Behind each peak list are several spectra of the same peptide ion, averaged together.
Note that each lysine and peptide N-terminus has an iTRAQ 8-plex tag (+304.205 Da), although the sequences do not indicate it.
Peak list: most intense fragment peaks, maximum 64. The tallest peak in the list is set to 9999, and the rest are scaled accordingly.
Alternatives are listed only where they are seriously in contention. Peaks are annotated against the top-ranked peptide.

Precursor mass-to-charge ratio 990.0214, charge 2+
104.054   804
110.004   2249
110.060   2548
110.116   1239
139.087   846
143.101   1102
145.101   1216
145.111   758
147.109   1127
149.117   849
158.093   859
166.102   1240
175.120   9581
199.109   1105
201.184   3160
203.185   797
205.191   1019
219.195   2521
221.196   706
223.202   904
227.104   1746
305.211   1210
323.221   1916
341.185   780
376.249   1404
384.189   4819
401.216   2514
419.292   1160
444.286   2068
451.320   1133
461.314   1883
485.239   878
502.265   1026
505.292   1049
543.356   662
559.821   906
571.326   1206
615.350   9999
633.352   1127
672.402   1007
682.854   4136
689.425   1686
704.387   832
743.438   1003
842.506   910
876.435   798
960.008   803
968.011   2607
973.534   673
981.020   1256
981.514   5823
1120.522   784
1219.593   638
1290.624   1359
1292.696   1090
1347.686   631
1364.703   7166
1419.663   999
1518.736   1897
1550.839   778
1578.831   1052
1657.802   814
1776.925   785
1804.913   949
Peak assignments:
  104.054 immonium M
  158.093 y1-NH3
  175.120 y1
  199.109 TP internal
  227.104 PE internal
  305.211 whole tag
  384.189 y3-NH3
  401.216 y3
  461.314 b1
  485.239 y4-NH3
  502.265 y4
  543.356 b2-NH3
  559.821 b8 2+
  615.350 y5
  672.402 b3-NH3
  682.854 b10 2+
  689.425 b3
  743.438 b4-NH3
  842.506 b5-NH3
  981.020 precursor-H2O 2+
  981.514 precursor-NH3 2+
  1120.522 y10
  1219.593 y11
  1290.624 y12
  1347.686 b10-NH3
  1364.703 b10
  1419.663 y13
  1518.736 y14
  1550.839 a12
  1578.831 b12
Proposed sequence: RVEAVMAGMDITPER (confidence 99%)
Elemental formula: C76[13C]7H143N24[15N]O26S2
Calculated monoisotopic mass: 1978.0283 Da
Share of listed intensity explained: 61%
Cleavages seen: 10 of 14
Protein: Putative ABC transporter arginine-binding protein 2 (artI, P30859)
Species: Escherichia coli

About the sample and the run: The biological material was derived from Escherichia coli. Fragmentation type: HCD.